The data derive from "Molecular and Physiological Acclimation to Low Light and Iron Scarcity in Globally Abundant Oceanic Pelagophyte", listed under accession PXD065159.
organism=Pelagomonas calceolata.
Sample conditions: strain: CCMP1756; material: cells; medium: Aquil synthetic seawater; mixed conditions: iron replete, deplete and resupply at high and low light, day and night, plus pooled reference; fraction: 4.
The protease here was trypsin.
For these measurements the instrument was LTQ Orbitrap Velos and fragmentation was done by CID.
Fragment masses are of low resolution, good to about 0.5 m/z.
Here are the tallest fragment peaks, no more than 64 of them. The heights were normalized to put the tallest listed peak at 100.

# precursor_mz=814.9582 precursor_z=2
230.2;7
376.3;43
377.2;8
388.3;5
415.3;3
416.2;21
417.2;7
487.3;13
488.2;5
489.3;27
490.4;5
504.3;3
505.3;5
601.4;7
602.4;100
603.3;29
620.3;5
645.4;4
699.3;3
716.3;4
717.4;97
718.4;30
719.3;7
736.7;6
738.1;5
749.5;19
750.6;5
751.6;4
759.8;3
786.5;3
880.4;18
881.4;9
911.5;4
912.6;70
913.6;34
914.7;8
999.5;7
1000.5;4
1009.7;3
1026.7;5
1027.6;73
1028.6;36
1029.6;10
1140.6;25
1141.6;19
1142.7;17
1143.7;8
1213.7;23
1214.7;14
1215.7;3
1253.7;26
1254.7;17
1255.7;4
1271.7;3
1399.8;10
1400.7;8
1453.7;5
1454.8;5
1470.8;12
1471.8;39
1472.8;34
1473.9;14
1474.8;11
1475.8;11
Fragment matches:
376.3	y1
489.3	y2
749.5	y4
912.6	y5
1027.6	y6
1142.7	y7
1213.7	y8
416.2	b1
487.3	b2
602.4	b3
717.4	b4
880.4	b5
1140.6	b7
1253.7	b8
1009.7	y6-H2O
699.3	b4-H2O
388.3	a1
999.5	a6
377.2	y1 13C
417.2	b1 13C
488.2	b2 13C
490.4	y2 13C
603.3	b3 13C
718.4	b4 13C
750.6	y4 13C
881.4	b5 13C
913.6	y5 13C
1028.6	y6 13C
1141.6	b7 13C
1143.7	y7 13C
1214.7	y8 13C
1254.7	b8 13C
Putative peptide: (+229.16)-WADDYFLIK(+229.16)
Probability correct: 99%
Other candidates: none
PTMs: a TMT 6/10/11-plex tag on the N-terminus and a TMT 6/10/11-plex tag on K9
Chemical formula: C74[13C]8H119N13[15N]2O19
Observed mass: 1627.902 Da